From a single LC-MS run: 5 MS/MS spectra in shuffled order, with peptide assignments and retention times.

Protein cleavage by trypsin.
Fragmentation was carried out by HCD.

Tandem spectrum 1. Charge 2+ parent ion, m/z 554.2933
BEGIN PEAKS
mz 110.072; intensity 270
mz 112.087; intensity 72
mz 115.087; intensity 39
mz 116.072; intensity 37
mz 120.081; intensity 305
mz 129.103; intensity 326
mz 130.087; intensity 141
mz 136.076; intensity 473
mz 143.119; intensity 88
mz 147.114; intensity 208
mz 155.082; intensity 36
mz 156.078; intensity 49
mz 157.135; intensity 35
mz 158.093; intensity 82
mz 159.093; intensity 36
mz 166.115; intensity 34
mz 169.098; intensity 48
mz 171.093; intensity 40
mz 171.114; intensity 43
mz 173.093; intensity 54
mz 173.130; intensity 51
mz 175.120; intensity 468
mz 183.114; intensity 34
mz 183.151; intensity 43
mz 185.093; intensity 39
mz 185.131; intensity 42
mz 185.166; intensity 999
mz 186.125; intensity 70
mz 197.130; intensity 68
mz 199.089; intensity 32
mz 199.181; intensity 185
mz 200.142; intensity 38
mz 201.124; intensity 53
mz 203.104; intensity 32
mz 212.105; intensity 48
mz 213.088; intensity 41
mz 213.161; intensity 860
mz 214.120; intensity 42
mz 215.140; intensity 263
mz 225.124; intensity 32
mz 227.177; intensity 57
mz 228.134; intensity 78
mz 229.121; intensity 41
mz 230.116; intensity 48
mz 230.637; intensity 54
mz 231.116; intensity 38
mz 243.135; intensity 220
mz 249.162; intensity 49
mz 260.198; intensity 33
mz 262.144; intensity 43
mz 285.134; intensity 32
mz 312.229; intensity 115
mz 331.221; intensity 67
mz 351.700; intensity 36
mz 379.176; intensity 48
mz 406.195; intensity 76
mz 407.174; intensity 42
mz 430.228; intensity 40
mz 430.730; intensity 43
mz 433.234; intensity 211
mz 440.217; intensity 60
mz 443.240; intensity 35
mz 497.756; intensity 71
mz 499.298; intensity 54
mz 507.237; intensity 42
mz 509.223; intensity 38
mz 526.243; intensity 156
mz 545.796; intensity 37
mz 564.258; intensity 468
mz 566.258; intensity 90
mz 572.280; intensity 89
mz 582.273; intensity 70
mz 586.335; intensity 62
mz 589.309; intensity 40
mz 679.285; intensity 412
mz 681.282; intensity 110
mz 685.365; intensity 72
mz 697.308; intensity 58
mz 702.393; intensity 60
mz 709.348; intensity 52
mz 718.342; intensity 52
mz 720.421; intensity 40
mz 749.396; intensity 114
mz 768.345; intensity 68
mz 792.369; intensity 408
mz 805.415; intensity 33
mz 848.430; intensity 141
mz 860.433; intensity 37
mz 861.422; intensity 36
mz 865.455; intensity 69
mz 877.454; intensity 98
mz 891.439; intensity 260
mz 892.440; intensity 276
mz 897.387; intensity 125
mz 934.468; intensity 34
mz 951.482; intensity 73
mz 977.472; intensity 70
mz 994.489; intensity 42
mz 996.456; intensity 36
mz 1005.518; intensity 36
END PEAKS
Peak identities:
| m/z | ion |
|---|---|
| 175.120 | y(1) +R |
| 331.221 | y(2) +R |
| 589.309 | y(4) +EE |
| 702.393 | y(5) +L |
| 351.700 | y(5)++ |
| 865.455 | y(6) +Y |
| 433.234 | y(6)++ |
| 497.756 | y(7)++ +E |
| 243.135 | b(2) +LE |
| 406.195 | b(3) +Y |
| 158.093 | y(1)-NH3 |
| 443.240 | y(3)-NH3 |
| 572.280 | y(4)-NH3 |
| 685.365 | y(5)-NH3 |
| 848.430 | y(6)-NH3 |
| 977.472 | y(7)-NH3 |
| 225.124 | b(2)-H2O |
| 215.140 | a(2) |
| 112.087 | immonium R-NH3 |
| 136.076 | immonium Y |
Possible peptides:
- LEYLEERR: 99%
tR = 33.9 min

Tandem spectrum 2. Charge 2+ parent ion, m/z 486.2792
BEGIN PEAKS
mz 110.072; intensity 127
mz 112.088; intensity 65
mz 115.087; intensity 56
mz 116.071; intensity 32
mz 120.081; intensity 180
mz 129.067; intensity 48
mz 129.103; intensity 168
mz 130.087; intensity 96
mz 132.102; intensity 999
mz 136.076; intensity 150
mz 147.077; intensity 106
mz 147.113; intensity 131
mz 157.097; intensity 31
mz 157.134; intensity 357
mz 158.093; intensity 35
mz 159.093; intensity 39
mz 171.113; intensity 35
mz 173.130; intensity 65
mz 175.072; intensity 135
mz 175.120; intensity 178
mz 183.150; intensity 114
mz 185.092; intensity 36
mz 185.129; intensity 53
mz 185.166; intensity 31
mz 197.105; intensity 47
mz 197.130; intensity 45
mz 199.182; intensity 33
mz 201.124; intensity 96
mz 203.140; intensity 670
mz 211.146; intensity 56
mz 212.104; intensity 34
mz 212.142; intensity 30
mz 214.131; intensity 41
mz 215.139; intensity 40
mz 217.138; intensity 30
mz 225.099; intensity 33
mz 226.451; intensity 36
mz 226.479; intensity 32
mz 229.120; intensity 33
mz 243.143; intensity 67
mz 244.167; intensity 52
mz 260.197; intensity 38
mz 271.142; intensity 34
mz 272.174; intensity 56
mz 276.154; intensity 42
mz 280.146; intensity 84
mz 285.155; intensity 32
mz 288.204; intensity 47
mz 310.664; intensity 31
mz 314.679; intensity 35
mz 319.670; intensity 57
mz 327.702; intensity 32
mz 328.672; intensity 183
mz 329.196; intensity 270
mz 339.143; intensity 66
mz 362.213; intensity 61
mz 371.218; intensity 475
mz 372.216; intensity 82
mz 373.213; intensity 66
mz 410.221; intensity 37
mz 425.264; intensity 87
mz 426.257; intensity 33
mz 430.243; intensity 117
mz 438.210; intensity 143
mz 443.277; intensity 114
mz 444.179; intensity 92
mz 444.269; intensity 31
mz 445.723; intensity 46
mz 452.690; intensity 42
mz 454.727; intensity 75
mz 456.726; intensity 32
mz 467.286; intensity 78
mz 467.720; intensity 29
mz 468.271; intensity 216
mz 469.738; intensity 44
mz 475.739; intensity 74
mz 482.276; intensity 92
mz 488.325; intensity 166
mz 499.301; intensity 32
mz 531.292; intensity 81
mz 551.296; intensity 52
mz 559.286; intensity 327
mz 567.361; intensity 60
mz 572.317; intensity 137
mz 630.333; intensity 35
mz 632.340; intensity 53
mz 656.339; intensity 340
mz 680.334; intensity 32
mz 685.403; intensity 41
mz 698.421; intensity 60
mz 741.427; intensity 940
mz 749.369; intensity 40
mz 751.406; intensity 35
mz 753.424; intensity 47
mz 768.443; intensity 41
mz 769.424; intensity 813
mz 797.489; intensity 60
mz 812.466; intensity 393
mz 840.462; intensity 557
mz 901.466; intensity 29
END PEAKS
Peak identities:
| m/z | ion |
|---|---|
| 132.102 | y(1) +I |
| 203.140 | y(2) +A |
| 698.421 | y(6) |
| 797.489 | y(7) +V |
| 175.072 | b(2) +SS |
| 430.243 | b(4) +VR |
| 559.286 | b(5) +E |
| 280.146 | b(5)++ |
| 656.339 | b(6) +P |
| 328.672 | b(6)++ |
| 769.424 | b(7) +I |
| 840.462 | b(8) +A |
| 185.129 | y(2)-H2O |
| 271.142 | b(5)-H2O++ |
| 319.670 | b(6)-H2O++ |
| 751.406 | b(7)-H2O |
| 147.077 | a(2) |
| 531.292 | a(5) |
| 741.427 | a(7) |
| 812.466 | a(8) |
| 482.276 | int VREP |
| 112.088 | immonium R-NH3 |
Possible peptides:
- SSVREPIAI: 99%
tR = 31.3 min

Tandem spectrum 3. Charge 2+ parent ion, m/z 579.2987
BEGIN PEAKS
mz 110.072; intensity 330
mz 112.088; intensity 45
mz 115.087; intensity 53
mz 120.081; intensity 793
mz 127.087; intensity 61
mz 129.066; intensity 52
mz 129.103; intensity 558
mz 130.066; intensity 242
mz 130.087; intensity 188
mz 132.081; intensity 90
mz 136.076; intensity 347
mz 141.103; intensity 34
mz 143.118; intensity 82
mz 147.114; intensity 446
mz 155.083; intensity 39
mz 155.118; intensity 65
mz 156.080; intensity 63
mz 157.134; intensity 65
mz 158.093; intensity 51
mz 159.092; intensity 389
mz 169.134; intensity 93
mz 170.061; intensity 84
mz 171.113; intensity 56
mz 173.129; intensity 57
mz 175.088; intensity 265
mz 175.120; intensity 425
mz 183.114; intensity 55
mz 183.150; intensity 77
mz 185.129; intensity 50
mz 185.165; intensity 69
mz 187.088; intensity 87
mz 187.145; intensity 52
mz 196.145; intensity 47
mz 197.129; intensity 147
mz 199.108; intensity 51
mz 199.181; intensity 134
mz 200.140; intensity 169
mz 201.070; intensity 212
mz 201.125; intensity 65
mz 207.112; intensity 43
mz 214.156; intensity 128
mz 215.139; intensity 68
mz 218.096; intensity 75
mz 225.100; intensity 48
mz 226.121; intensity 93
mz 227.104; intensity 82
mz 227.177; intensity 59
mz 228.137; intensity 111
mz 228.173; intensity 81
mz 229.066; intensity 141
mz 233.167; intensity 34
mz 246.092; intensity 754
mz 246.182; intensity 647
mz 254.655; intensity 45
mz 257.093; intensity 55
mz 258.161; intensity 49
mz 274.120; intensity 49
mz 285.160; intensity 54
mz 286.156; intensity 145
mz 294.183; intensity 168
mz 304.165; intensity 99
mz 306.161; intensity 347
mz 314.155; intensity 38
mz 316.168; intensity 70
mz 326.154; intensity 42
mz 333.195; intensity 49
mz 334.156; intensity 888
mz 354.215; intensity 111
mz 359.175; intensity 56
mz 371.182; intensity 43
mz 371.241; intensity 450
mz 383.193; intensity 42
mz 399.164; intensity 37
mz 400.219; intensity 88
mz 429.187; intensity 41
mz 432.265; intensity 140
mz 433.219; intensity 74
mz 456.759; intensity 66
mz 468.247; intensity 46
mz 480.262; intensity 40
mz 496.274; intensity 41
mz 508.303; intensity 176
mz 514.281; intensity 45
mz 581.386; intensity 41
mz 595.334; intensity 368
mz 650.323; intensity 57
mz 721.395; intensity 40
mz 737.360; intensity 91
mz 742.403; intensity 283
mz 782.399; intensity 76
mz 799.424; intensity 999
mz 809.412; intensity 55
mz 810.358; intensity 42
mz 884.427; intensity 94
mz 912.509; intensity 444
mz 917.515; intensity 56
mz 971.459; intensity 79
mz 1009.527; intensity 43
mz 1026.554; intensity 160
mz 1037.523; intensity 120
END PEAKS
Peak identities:
| m/z | ion |
|---|---|
| 175.120 | y(1) +R |
| 371.241 | y(3) +PV |
| 508.303 | y(4) +H |
| 595.334 | y(5) +S |
| 742.403 | y(6) +F |
| 799.424 | y(7) +G |
| 400.219 | y(7)++ |
| 912.509 | y(8) +L |
| 456.759 | y(8)++ |
| 1026.554 | y(9) +N |
| 246.092 | b(2) +MN |
| 359.175 | b(3) +L |
| 158.093 | y(1)-NH3 |
| 354.215 | y(3)-NH3 |
| 782.399 | y(7)-NH3 |
| 1009.527 | y(9)-NH3 |
| 229.066 | b(2)-NH3 |
| 218.096 | a(2) |
| 285.160 | int NLG |
| 429.187 | int GFSH |
| 110.072 | immonium H |
| 112.088 | immonium R-NH3 |
| 120.081 | immonium F |
Possible peptides:
- MNLGFSHPVR: 99%
tR = 49.8 min

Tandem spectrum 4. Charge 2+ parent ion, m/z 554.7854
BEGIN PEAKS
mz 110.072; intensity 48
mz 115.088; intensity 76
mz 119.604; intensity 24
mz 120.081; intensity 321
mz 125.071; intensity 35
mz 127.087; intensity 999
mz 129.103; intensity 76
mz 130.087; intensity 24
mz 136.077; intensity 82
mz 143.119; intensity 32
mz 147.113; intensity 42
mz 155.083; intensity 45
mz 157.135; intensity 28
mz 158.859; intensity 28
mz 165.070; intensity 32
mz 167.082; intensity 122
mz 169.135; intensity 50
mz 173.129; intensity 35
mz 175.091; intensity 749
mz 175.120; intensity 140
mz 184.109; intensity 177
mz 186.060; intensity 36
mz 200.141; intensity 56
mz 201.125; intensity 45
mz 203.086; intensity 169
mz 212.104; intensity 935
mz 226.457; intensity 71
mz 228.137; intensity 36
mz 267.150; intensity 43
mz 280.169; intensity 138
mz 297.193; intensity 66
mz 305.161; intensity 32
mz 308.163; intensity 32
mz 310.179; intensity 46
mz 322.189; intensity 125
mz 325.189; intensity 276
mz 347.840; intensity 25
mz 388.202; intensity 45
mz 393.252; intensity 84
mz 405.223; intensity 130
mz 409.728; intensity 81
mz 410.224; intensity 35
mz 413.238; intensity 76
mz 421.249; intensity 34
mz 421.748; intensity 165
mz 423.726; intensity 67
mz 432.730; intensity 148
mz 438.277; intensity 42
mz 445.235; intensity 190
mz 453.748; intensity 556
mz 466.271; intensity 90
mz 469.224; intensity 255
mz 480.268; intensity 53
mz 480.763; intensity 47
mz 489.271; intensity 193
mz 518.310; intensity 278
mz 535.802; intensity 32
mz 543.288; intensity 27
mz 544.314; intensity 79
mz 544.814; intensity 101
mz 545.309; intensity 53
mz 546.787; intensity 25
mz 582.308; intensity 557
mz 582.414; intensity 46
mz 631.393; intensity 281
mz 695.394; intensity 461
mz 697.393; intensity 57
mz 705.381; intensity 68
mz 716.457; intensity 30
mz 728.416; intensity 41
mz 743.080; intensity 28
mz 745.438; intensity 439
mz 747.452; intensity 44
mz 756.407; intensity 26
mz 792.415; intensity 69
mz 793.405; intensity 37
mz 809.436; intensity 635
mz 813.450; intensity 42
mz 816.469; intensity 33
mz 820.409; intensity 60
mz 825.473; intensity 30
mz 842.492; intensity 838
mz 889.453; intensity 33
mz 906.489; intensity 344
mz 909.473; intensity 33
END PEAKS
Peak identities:
| m/z | ion |
|---|---|
| 175.120 | y(1) +R |
| 322.189 | y(2) +F |
| 469.224 | y(3) +M(+15.99) |
| 582.308 | y(4) +L |
| 695.394 | y(5) +I |
| 809.436 | y(6) +N |
| 405.223 | y(6)++ |
| 906.489 | y(7) +P |
| 453.748 | y(7)++ |
| 203.086 | b(2) +AM |
| 305.161 | y(2)-NH3 |
| 518.310 | y(4)-CH4SO |
| 631.393 | y(5)-CH4SO |
| 745.438 | y(6)-CH4SO |
| 792.415 | y(6)-NH3 |
| 842.492 | y(7)-CH4SO |
| 421.748 | y(7)-CH4SO++ |
| 445.235 | y(7)-NH3++ |
| 175.091 | a(2) |
| 325.189 | int PNI |
| 120.081 | immonium F |
Possible peptides:
- AMPNILM(+15.99)FR: 99%
tR = 52.5 min

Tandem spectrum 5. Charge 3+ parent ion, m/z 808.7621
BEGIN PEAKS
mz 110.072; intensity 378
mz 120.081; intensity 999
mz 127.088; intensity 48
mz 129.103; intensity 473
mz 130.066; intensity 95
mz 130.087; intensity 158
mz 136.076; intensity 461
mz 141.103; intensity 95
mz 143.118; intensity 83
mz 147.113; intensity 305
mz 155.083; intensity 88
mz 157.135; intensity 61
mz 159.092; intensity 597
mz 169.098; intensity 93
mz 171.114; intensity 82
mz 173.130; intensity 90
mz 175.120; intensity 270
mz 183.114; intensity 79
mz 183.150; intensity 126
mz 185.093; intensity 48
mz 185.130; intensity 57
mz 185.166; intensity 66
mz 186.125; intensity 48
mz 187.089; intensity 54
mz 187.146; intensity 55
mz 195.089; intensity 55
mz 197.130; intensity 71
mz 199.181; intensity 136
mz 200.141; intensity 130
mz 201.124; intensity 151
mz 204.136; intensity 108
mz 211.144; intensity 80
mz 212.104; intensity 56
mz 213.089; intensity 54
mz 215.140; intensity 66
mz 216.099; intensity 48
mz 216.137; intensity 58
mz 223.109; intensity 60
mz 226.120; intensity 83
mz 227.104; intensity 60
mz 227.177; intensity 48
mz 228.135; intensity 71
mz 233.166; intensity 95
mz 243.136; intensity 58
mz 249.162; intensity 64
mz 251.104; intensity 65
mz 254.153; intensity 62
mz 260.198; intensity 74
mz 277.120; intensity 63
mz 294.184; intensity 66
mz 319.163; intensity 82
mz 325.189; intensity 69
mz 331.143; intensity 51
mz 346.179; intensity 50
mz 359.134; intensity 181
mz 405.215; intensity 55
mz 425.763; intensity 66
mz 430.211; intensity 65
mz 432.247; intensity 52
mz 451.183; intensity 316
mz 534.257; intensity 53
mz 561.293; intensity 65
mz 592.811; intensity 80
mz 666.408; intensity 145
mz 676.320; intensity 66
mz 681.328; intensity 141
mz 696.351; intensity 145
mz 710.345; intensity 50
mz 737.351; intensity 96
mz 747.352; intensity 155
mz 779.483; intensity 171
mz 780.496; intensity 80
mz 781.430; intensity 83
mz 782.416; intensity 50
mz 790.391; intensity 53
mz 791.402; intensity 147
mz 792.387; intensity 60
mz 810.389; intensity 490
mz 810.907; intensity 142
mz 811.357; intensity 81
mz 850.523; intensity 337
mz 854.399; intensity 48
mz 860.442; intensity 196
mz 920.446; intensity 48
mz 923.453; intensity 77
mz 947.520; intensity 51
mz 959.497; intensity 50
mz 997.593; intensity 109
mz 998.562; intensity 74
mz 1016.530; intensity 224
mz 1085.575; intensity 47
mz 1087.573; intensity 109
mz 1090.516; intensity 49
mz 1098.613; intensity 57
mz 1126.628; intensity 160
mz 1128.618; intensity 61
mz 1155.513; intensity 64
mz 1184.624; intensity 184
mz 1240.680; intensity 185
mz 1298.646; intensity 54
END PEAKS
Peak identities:
| m/z | ion |
|---|---|
| 147.113 | y(1) +K |
| 204.136 | y(2) +G |
| 319.163 | y(3) +N(+0.98) |
| 432.247 | y(4) +I |
| 561.293 | y(5) +E |
| 676.320 | y(6) +D |
| 747.352 | y(7) +A |
| 860.442 | y(8) +L |
| 959.497 | y(9) +V |
| 1016.530 | y(10) +G |
| 1087.573 | y(11) +A |
| 1184.624 | y(12) +P |
| 592.811 | y(12)++ |
| 1298.646 | y(13) +N |
| 666.408 | b(6) |
| 779.483 | b(7) +I |
| 850.523 | b(8) +A |
| 425.763 | b(8)++ |
| 997.593 | b(9) +F |
| 1126.628 | b(10) +E |
| 1240.680 | b(11) +N |
| 129.103 | y(1)-H2O |
| 130.087 | y(1)-NH3 |
| 186.125 | y(2)-H2O |
| 325.189 | b(6)-NH3++ |
| 226.120 | int PAG |
| 228.135 | int AGV |
| 120.081 | immonium F |
Possible peptides:
- RPEVIAIAFENPAGVLADEIN(+0.98)GK: 99%
tR = 71.1 min